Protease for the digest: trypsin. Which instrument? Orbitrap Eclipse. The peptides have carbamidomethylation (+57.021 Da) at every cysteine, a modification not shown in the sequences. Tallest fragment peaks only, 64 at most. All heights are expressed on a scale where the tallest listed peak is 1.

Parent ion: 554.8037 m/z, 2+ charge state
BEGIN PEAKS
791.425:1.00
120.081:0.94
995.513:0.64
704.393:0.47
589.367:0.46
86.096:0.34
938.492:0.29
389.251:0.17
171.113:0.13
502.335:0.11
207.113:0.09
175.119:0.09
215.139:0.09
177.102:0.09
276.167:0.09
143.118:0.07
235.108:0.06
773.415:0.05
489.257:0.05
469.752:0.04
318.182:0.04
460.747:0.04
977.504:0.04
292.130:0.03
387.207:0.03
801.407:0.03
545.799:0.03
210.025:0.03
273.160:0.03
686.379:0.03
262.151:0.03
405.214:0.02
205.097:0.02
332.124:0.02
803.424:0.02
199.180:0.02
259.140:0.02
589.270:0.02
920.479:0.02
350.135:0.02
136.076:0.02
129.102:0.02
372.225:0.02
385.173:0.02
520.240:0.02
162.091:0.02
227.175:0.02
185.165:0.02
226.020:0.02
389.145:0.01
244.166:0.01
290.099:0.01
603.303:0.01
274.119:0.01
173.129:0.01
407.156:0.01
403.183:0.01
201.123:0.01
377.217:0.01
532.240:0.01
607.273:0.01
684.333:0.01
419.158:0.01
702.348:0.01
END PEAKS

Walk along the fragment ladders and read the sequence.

The precursor, m/z 554.8037 with charge state 2+, has neutral mass 1107.593 Da.

y ladder from the C-terminus, baseline water + proton = 19.018:
y1 175.119: +156.101 = R
y2 276.167: +101.048 = T
y3 389.251: +113.084 = L/I
y4 502.335: +113.084 = L/I
y5 589.367: +87.032 = S
y6 704.393: +115.026 = D
y7 791.425: +87.032 = S
y8 938.492: +147.067 = F
y9 995.513: +57.021 = G
Difference between MH+ and the last y ion: 113.09 = L/I

Start at 1.007 (a proton) and follow the b series from the N-terminus:
b2 171.113: +170.106 = a gap, perhaps A + V, or G + L/I
b3 318.182: +147.069 = F
b4 405.214: +87.032 = S
b5 520.240: +115.026 = D
b6 607.273: +87.033 = S

Peptide match LGFSDSIITR; calc. mass 1107.592 Da. Note that the steps do not separate L from I.

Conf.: very high
What each peak is:
175.119,y1+
276.167,y2+
389.251,y3+
502.335,y4+
589.367,y5+
704.393,y6+
791.425,y7+
938.492,y8+
469.752,y8++
995.513,y9+
171.113,b2+
318.182,b3+
405.214,b4+
520.240,b5+
607.273,b6+
259.140,y2-NH3+
372.225,y3-NH3+
686.379,y6-H2O+
773.415,y7-H2O+
920.479,y8-H2O+
460.747,y8-H2O++
977.504,y9-H2O+
489.257,y9-H2O++
702.348,b7-H2O+
143.118,a2+
377.217,a4+
545.799,parent-H2O++
173.129,internal SI-CO
177.102,internal GF-CO
199.180,internal II-CO
201.123,internal SI
205.097,internal GF
207.113,internal FS-CO
215.139,internal IT
227.175,internal II
235.108,internal FS
274.119,internal GFS-H2O
290.099,internal SDS
292.130,internal GFS
332.124,internal FSD-H2O
350.135,internal FSD
403.183,internal SDSI
407.156,internal GFSD
86.096,L/I immonium
120.081,F immonium